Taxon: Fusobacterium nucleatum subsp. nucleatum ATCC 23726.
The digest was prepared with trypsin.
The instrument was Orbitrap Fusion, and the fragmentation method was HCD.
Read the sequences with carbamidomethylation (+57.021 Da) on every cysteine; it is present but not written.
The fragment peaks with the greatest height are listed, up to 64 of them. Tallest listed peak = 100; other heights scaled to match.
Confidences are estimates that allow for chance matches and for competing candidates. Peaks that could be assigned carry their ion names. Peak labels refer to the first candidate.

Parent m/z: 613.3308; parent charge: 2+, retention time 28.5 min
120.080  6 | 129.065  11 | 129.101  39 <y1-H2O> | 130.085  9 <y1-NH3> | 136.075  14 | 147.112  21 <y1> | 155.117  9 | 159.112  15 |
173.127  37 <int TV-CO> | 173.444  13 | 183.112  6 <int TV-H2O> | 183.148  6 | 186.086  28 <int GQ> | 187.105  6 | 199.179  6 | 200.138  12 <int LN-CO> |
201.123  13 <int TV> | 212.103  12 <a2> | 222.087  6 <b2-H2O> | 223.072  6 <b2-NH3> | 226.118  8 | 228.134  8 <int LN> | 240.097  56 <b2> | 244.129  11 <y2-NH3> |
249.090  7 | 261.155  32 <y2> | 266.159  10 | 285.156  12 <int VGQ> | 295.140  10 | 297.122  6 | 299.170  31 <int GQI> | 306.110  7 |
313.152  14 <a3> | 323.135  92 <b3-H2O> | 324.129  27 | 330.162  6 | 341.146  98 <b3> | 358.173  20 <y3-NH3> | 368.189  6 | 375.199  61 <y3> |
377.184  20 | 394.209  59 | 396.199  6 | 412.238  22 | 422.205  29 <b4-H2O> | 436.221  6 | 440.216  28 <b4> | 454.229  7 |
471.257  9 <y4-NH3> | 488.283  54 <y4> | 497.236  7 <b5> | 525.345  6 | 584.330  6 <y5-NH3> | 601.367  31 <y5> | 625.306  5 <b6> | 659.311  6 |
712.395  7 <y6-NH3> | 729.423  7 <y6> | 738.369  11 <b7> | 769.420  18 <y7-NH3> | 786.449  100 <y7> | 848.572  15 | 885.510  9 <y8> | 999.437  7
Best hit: [Gln->pyro-Glu]-QQTVGQILNNK - confident
Molecular formula: C52H88N16O18; Calculated mass: 1224.6463 Da; Mass error: +0.6 ppm; Explained intensity: 74%; Measured neutral mass: 1224.647 Da